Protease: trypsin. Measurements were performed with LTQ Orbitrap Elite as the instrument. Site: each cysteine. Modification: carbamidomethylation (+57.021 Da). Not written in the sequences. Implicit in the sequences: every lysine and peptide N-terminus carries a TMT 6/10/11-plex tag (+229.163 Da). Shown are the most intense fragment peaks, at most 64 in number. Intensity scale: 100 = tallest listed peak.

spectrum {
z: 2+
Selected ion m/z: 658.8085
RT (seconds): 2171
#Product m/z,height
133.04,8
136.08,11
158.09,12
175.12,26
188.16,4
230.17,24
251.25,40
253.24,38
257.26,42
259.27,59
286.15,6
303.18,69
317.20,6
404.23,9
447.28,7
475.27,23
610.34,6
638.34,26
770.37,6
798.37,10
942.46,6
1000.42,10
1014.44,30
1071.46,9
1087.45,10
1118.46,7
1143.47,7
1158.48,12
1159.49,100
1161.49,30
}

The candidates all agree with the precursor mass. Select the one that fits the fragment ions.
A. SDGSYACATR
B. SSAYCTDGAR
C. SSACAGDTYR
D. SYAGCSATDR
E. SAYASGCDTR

B, peptide SSAYCTDGAR.

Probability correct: 99%
Peak identities: y3 303.18 | b7 1014.44 | b4 638.34 | y1 175.12 | tag ion 230.17 | b3 475.27 | y1-NH3 158.09 | immonium Y 136.08 | y9 1000.42 | b5 798.37 | b2 404.23 | b8 1071.46 | immonium C(cam) 133.04 | a3 447.28 | y3-NH3 286.15 | b1 317.20 | a5 770.37 | a4 610.34